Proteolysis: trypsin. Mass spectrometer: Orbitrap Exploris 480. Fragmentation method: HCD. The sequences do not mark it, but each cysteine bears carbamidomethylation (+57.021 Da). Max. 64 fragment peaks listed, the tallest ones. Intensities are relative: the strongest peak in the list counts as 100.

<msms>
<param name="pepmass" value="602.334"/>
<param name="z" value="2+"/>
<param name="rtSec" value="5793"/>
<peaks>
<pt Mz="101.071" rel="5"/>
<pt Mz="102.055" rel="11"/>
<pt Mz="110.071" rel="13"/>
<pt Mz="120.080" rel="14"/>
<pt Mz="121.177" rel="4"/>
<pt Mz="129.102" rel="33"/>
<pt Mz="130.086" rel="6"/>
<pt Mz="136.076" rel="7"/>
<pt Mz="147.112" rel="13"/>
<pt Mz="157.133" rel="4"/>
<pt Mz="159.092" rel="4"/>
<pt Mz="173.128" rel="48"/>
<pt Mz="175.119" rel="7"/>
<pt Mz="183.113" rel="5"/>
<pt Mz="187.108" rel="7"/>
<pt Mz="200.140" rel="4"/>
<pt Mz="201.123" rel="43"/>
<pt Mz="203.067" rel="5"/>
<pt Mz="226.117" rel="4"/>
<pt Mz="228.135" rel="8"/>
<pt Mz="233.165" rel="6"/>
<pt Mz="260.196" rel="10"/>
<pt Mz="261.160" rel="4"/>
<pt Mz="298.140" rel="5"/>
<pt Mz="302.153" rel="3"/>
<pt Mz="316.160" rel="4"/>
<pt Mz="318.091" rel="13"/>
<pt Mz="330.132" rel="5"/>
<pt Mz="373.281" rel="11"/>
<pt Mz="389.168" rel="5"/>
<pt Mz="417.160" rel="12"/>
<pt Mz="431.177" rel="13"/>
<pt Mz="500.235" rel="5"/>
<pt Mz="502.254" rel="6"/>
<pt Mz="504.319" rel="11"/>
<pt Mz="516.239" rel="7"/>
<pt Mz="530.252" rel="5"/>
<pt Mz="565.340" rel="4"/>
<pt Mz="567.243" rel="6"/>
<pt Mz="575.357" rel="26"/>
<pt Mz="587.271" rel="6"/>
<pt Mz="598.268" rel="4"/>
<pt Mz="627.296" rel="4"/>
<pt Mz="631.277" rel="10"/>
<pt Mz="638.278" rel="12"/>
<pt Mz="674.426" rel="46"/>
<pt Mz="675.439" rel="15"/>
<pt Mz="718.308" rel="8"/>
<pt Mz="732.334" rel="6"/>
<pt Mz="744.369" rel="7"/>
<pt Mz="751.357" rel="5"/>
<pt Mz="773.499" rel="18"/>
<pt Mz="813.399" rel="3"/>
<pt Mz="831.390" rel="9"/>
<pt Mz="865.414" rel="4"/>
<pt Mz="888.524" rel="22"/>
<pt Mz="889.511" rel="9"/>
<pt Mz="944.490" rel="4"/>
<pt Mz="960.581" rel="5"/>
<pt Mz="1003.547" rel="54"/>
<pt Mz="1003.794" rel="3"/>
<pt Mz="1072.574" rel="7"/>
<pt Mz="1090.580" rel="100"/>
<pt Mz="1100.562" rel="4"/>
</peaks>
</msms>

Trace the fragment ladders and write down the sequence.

Precursor m/z = 602.334, charge = 2+, neutral mass = 1202.653 Da.

y-ion series, C-terminus onward, starting at 19.018 (water plus a proton):
y1 147.112: +128.094 = K
y2 260.196: +113.084 = L/I
y3 373.281: +113.085 = L/I
y4 504.319: +131.038 = M
y5 575.357: +71.038 = A
y6 674.426: +99.069 = V
y7 773.499: +99.073 = V
y8 888.524: +115.025 = D
y9 1003.547: +115.023 = D
y10 1090.580: +87.033 = S
End of the y ladder to MH+: 113.08 = L/I

From the N-terminus, the b series, with one proton (1.007) as its origin:
b2 201.123: +200.116 = a gap consistent with L/I + S, or T + V
b4 431.177: +230.054 = possibly D + D
b? 831.390: +400.213 = a stretch that the mass alone does not identify
From the last b ion to the whole peptide (MH+ - H2O): 354.26 = a stretch that the mass alone does not identify

Match = ISDDVVAMLLK, mass (calc.) = 1202.658 Da. Telling L from I takes more than these masses.

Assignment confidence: near certain
Ion assignments: 147.112 is y1, 260.196 is y2, 373.281 is y3, 504.319 is y4, 575.357 is y5, 674.426 is y6, 773.499 is y7, 888.524 is y8, 1003.547 is y9, 1090.580 is y10, 201.123 is b2, 431.177 is b4, 831.390 is b8, 129.102 is y1-H2O, 130.086 is y1-NH3, 1072.574 is y10-H2O, 183.113 is b2-H2O, 298.140 is b3-H2O, 173.128 is a2, 203.067 is internal SD, 302.153 is internal VAM, 318.091 is internal SDD, 330.132 is internal DDV, 417.160 is internal SDDV